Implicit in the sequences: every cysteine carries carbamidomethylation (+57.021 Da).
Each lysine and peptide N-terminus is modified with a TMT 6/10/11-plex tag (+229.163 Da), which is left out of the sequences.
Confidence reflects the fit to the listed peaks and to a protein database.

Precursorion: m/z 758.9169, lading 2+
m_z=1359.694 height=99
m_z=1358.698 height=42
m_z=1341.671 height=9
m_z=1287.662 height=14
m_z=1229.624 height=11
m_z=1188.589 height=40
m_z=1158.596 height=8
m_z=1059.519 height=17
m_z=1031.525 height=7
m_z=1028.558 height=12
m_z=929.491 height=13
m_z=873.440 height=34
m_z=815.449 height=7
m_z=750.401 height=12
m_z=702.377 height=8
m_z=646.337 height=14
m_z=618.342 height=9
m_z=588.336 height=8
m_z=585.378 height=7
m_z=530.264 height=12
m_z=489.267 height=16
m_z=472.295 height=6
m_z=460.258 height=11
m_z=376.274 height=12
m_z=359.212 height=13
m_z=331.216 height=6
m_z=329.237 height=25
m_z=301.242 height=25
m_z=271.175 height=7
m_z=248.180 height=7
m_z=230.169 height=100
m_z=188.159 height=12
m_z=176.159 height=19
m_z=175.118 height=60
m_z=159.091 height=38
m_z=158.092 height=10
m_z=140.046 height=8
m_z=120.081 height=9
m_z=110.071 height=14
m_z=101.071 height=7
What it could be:
1. VCVNGNWVAIR - 99%
Modifications: only the fixed ones
Chemical formula: C64[13C]4H110N19[15N]O17S
Error: +0.6 ppm
Cleavages seen: 9 of 10
Protein match: Malate dehydrogenase, cytoplasmic (NEMVEDRAFT_v1g185681, A7S4V3)
Position in protein: 200-210
Taxon: Nematostella vectensis
Neutral mass: 1515.819 Da
Stretches of unproven order: G5-N6
Fragment ions: 158.092 is y1-NH3 | 159.091 is Imm-W | 175.118 is y1 | 230.169 is tag ion | 271.175 is y2-NH3 | 301.242 is a1 | 329.237 is b1 | 489.267 is b2 | 588.336 is b3 | 702.377 is b4 | 750.401 is precursor-NH3(2+) | 815.449 is y7 | 873.440 is b6 | 929.491 is y8 | 1028.558 is y9 | 1031.525 is a7 | 1059.519 is b7 | 1158.596 is b8 | 1188.589 is y10 | 1229.624 is b9

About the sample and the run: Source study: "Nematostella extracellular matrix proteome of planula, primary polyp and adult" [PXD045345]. In terms of species, the sample is from Nematostella vectensis. Recorded for this sample: material: decellularized mesoglea (extracellular matrix). The peptides result from digestion with trypsin. The data come from Q Exactive.